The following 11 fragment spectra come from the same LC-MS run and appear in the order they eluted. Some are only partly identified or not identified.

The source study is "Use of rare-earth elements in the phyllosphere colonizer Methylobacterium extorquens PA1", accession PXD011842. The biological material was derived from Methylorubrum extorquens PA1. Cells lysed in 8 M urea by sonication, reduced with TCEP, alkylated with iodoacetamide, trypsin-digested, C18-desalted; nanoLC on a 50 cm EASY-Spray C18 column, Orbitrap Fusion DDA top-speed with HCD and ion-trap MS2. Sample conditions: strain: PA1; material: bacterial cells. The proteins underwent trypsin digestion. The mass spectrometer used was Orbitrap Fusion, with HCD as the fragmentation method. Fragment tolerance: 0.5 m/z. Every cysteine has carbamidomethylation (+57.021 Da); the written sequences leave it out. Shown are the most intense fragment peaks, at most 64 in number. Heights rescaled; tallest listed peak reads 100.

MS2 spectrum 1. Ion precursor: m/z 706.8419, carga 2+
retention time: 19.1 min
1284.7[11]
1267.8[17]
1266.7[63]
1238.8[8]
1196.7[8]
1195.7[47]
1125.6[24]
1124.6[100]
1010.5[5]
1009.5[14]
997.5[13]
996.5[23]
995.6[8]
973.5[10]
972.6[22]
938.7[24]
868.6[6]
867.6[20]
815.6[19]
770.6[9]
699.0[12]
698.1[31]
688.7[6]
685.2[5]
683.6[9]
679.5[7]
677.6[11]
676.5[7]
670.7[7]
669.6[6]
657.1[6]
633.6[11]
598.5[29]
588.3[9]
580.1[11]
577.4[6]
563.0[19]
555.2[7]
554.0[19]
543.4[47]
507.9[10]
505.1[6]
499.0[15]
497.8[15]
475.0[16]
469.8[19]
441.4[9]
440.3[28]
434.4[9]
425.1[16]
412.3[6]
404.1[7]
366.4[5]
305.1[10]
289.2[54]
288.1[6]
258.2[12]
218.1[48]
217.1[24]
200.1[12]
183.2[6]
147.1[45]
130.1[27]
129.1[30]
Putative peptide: [Gln->pyro-Glu]-QSENRPTAAADAAK
Probability correct: 0.99
Close rivals: none close
Modifications: cyclisation to pyroglutamate on the N-terminus
Matched intensity: 63%
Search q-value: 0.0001
Organism: Methylorubrum extorquens
Explained peaks: {"y1-18": 129.1, "y1": 147.1, "y2-18": 200.1, "y2": 218.1, "y3": 289.2, "y4": 404.1, "b4-17": 425.1, "b8(2+)": 434.4, "b9(2+)": 469.8, "y11(2+)": 543.4, "b11(2+)": 563.0, "b5": 598.5, "precursor-18(2+)": 698.1, "y9": 815.6, "b8": 867.6, "b8+i": 868.6, "b9": 938.7, "b10": 1009.5, "b10+i": 1010.5, "b11": 1124.6, "b11+i": 1125.6, "b12": 1195.7, "b12+i": 1196.7, "b13": 1266.7, "b13+i": 1267.8, "y13-17": 1284.7}

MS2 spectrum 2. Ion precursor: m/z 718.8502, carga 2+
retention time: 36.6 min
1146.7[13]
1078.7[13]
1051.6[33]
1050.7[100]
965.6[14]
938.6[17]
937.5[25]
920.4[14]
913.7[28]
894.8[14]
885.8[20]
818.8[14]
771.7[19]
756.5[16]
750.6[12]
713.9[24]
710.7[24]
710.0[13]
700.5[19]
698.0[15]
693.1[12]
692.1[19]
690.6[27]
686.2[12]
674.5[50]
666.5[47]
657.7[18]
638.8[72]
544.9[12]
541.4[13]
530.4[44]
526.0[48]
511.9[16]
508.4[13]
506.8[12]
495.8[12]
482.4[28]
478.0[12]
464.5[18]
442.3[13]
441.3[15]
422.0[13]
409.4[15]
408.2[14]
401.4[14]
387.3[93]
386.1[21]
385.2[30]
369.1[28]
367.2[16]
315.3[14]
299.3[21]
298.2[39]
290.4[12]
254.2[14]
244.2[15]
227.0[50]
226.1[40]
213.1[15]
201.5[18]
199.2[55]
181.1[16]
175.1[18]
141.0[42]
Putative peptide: ALREWDAAHPEAA
Probability correct: 0.98
Close rivals: none close
Modifications: none
Matched intensity: 31%
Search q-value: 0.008
Organism: Methylorubrum extorquens
Explained peaks: {"y3": 290.4, "y6(2+)": 298.2, "y4": 387.3, "b9(2+)": 526.0, "y7": 666.5, "b12(2+) or y12-18(2+)": 674.5, "precursor-18(2+)": 710.0, "b6": 771.7, "b8": 913.7, "b9": 1050.7, "b9+i": 1051.6}

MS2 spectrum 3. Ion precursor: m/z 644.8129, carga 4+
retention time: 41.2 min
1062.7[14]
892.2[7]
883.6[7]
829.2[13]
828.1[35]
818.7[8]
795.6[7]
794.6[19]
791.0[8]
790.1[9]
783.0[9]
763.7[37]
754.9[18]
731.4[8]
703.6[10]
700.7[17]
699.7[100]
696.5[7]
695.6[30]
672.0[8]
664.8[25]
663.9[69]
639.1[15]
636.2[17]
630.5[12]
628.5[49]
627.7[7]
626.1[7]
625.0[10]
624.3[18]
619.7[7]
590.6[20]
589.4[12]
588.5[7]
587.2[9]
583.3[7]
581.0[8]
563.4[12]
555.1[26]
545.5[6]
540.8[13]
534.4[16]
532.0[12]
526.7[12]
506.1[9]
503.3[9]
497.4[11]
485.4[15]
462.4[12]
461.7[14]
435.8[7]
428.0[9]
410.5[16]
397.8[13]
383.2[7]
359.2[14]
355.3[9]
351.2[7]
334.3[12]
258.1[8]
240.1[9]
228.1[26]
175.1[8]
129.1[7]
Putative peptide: GGDVRPIVQEQAAFSSDREQACR
Probability correct: 0.99
Close rivals: none close
Modifications: only the fixed ones
Matched intensity: 46%
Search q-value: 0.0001
Explained peaks: {"y1": 175.1, "b8(2+)": 397.8, "y6(2+)": 410.5, "b5": 485.4, "b10(2+)": 526.7, "y4": 534.4, "y9(2+)": 555.1, "b11(2+)": 590.6, "b18(3+)": 639.1, "y11(2+)": 663.9, "b7": 695.6, "b7+i": 696.5, "y12(2+)": 699.7, "y13(2+)": 763.7, "b8": 794.6, "b8+i": 795.6, "y14(2+)": 828.1, "y15(2+)": 892.2}

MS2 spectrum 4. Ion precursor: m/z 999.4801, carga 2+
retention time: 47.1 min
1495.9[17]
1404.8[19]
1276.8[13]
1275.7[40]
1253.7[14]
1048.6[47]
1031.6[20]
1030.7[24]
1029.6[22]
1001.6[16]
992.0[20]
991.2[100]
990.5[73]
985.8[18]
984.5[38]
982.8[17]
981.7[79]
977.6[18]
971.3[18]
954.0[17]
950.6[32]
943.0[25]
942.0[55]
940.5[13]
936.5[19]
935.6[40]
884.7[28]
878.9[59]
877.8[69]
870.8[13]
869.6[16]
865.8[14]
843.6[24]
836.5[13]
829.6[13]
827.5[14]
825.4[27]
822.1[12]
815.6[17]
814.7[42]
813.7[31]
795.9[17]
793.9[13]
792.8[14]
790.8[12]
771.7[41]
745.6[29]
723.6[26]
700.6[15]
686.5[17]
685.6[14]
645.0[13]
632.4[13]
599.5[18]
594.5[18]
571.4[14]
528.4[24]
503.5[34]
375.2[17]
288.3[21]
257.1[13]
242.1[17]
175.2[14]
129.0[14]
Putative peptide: GAIAGSHENLSSELEGAAER
Probability correct: 0.99
Close rivals: none close
Modifications: none
Matched intensity: 34%
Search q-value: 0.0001
Explained peaks: {"b2": 129.0, "y1": 175.2, "b3": 242.1, "y3": 375.2, "y5": 503.5, "b7": 594.5, "y6": 632.4, "b8": 723.6, "y7": 745.6, "y14(2+)": 771.7, "y16(2+)": 843.6, "y18(2+)": 935.6, "b10": 950.6, "y19(2+)": 971.3, "precursor-18(2+)": 990.5, "y10": 1048.6, "b13": 1253.7, "y12": 1275.7, "y12+i": 1276.8, "y13": 1404.8, "b15": 1495.9}

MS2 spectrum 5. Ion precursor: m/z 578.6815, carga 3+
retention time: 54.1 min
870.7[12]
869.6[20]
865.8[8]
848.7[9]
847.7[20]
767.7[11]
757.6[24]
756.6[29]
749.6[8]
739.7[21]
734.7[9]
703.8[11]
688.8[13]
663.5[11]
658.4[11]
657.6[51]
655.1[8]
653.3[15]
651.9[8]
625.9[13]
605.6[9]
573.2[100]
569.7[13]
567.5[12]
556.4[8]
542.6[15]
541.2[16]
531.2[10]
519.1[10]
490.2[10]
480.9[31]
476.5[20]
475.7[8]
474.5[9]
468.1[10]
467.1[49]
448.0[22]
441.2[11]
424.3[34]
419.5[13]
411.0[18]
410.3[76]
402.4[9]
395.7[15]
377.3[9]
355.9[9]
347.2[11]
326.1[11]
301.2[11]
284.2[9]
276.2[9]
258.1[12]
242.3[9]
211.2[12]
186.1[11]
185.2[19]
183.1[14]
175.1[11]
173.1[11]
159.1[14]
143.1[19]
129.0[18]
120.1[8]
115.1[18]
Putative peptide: EAKRPIGILVDLQGPK
Probability correct: 0.99
Close rivals: none close
Modifications: none
Matched intensity: 35%
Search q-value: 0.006
Organism: Methylorubrum extorquens
Explained peaks: {"b2-18": 183.1, "y3 or a3": 301.2, "b8-18(2+)": 424.3, "b9-18(2+)": 480.9, "b9(2+)": 490.2, "y5": 542.6, "precursor-18(3+)": 573.2, "y6": 657.6, "y6+i": 658.4, "y13(2+)": 703.8, "b7-18": 734.7, "y7": 756.6, "y14(2+)": 767.7, "b8": 865.8, "y8": 869.6, "y8+i": 870.7}

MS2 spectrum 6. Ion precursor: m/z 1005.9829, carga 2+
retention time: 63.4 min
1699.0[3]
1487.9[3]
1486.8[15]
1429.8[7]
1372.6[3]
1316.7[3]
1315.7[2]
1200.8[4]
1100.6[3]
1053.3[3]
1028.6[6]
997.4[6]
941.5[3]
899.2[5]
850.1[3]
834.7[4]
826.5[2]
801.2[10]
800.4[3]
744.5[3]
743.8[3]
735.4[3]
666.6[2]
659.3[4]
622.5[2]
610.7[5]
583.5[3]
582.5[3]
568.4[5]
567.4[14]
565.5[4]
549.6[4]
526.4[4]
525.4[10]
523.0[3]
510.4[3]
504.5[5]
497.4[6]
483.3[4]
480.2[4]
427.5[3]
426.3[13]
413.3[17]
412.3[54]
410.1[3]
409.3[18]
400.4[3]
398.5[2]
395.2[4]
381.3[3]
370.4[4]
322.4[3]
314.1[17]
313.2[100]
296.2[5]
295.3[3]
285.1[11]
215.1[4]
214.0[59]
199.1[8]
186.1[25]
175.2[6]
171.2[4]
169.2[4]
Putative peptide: NVVVIGGGDTASDCVGTSFR
Probability correct: 0.99
Close rivals: none close
Modifications: only the fixed ones
Matched intensity: 74%
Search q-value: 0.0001
Explained peaks: {"y1": 175.2, "a2": 186.1, "b2": 214.0, "a3": 285.1, "b3-18": 295.3, "b3-17": 296.2, "b3": 313.2, "y2": 322.4, "b4-17": 395.2, "y3": 409.3, "b4": 412.3, "b4+i": 413.3, "a5": 497.4, "y4": 510.4, "b5": 525.4, "b5+i": 526.4, "b6-17": 565.5, "y5": 567.4, "y5+i": 568.4, "b6": 582.5, "b7-17": 622.5, "y15(2+)": 743.8, "y16(2+)": 800.4, "y7": 826.5, "y17(2+)": 850.1, "y8": 941.5, "y9": 1028.6, "y12": 1315.7, "y12+i": 1316.7, "y13": 1372.6, "y14": 1429.8, "y15": 1486.8, "y15+i": 1487.9}

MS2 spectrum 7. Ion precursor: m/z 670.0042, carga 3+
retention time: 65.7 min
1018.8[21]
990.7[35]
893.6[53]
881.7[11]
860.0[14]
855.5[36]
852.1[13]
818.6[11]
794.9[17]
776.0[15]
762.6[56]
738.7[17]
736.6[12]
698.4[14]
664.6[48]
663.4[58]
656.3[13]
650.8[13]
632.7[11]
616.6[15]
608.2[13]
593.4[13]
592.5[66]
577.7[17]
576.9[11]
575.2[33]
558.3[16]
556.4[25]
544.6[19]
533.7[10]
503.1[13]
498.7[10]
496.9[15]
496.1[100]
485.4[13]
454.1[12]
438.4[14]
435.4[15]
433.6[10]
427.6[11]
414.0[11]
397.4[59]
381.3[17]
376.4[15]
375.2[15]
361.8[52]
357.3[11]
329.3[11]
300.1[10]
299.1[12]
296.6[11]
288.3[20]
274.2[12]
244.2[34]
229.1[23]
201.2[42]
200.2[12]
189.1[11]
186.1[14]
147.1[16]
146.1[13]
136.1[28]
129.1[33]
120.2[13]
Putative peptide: AKWGLSPDYPMVAPNYAK
Probability correct: 0.99
Close rivals: none close
Modifications: none
Matched intensity: 35%
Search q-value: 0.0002
Explained peaks: {"y3": 381.3, "y9(2+)": 496.1, "b5": 556.4, "y10(2+)": 577.7, "y5": 592.5, "y5+i": 593.4, "y6": 663.4, "y7": 762.6, "b8": 855.5, "y8": 893.6, "y9": 990.7, "b9": 1018.8}

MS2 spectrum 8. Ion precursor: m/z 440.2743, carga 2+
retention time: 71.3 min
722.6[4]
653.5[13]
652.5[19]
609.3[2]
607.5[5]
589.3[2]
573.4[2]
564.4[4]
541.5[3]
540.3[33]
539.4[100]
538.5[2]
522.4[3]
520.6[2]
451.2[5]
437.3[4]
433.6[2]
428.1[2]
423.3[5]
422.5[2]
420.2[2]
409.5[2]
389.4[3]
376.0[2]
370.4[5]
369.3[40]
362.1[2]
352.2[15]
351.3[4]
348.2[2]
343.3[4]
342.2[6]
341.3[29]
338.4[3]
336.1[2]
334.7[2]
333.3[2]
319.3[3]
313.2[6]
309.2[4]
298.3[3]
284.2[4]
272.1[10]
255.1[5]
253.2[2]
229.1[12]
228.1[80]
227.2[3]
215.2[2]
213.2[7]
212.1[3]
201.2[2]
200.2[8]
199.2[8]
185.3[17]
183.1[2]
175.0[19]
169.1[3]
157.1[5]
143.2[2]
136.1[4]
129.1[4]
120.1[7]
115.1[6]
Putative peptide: RALRHAR
Probability correct: 0.80
Close rivals: none of these (0.20)
Explained peaks: {"a1": 129.1, "y1-18": 157.1, "y1": 175.0, "b2": 228.1, "a3": 313.2, "b3": 341.3, "y4-17": 522.4, "y4": 539.4, "y4+i": 540.3, "y5": 652.5}

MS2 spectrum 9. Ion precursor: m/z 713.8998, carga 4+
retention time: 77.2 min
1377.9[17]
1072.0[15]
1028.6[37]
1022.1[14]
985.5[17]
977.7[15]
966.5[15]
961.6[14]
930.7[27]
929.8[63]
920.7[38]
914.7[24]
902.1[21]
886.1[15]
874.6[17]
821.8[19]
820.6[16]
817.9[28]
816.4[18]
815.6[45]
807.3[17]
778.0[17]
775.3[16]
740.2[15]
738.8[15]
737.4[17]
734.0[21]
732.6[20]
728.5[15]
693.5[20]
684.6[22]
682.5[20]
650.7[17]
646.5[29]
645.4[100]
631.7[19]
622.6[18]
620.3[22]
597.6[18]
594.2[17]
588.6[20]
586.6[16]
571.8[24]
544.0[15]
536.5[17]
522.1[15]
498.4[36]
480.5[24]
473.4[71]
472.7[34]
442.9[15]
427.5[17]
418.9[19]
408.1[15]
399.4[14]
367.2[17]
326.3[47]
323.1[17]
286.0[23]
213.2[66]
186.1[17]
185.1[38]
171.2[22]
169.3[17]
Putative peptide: LVLVTAISPTPAGEGKTTTTVGLGDALNR
Probability correct: 0.90
Close rivals: none close
Modifications: none
Matched intensity: 43%
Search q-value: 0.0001
Organism: Methylorubrum extorquens
Explained peaks: {"a2": 185.1, "b2": 213.2, "b3": 326.3, "y4": 473.4, "b10(2+) or a5": 498.4, "b6": 597.6, "y19(3+)": 620.3, "y6": 645.4, "y6+i": 646.5, "y8": 815.6, "y9": 914.7, "y19-18(2+)": 920.7, "y19(2+)": 929.8, "b10-18": 977.7, "y21(2+)": 1028.6, "y22(2+)": 1072.0}

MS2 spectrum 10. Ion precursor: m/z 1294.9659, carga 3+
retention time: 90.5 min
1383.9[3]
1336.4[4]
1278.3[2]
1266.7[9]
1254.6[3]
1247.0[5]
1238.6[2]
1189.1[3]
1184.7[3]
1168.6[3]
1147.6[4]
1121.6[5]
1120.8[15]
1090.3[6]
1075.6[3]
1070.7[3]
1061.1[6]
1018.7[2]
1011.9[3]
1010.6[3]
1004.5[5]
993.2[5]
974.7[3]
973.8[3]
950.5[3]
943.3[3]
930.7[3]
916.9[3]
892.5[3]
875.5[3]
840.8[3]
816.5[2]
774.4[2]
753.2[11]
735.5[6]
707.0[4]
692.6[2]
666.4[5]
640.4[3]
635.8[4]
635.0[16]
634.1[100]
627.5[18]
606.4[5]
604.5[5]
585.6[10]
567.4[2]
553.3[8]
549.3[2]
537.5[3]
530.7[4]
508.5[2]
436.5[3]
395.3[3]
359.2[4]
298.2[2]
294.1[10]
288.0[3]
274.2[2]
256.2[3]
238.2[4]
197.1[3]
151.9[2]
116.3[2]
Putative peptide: AADTPPAEPAASPIPSAVPSPTGMNFAAPPVACDPGQAVR
Probability correct: 0.90
Close rivals: none close
Modifications: only the fixed ones
Matched intensity: 51%
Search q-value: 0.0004
Explained peaks: {"y2-18": 256.2, "y2": 274.2, "b4": 359.2, "b6": 553.3, "y11(2+)": 585.6, "b7-18": 606.4, "y6": 627.5, "y12(2+)": 634.1, "b8-18": 735.5, "b8": 753.2, "y22(2+)": 1120.8, "y12": 1266.7}

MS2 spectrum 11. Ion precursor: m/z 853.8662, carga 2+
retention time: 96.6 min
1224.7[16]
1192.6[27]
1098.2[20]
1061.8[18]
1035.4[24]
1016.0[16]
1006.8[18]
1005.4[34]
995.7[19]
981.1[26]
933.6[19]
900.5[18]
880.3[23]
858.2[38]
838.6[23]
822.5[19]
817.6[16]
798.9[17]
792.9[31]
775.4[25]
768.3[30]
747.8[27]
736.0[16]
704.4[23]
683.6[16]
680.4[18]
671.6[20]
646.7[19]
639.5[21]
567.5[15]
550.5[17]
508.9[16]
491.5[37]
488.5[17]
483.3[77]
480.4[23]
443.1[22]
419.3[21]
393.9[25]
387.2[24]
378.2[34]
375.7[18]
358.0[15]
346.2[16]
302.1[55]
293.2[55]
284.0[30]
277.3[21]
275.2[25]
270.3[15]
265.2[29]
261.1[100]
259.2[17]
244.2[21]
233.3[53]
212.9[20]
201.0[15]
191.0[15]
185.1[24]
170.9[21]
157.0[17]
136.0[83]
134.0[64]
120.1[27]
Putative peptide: IFETPYSWAEYEGD
Probability correct: 0.99
Close rivals: none close
Modifications: none
Matched intensity: 32%
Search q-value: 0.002
Organism: Methylorubrum extorquens
Explained peaks: {"Imm-F": 120.1, "y1": 134.0, "Imm-Y": 136.0, "y2": 191.0, "a2": 233.3, "b2": 261.1, "y3-18": 302.1, "y4": 483.3, "b4": 491.5, "b7": 838.6, "b10": 1224.7}